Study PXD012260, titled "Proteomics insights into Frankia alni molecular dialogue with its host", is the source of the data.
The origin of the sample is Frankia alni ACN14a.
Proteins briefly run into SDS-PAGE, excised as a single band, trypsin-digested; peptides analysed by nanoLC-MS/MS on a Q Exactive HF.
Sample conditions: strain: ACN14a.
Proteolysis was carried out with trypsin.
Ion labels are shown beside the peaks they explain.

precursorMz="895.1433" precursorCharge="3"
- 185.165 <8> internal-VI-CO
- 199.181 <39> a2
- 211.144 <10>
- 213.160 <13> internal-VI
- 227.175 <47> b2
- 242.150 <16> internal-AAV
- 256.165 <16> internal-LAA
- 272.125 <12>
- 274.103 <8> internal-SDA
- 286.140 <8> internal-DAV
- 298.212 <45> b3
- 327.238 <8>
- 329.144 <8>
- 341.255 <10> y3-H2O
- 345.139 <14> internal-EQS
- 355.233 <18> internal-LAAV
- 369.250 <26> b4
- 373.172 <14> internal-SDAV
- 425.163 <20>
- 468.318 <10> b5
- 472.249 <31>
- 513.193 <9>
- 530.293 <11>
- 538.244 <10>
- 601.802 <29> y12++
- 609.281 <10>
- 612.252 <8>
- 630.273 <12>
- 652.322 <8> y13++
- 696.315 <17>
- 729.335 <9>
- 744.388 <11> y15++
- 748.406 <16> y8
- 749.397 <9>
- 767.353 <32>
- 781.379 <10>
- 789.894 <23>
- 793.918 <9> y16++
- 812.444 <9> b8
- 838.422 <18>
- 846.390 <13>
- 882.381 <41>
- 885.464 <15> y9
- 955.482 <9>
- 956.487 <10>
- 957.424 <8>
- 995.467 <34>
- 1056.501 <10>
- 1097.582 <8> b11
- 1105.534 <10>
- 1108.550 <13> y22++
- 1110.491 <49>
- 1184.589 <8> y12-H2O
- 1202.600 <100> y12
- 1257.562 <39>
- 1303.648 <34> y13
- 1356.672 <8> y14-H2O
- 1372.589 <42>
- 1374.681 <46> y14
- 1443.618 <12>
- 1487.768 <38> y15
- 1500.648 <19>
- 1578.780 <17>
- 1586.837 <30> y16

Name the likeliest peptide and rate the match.
* LLAAVEQSDAVVIATPGYHGGMSGLVK (0.99)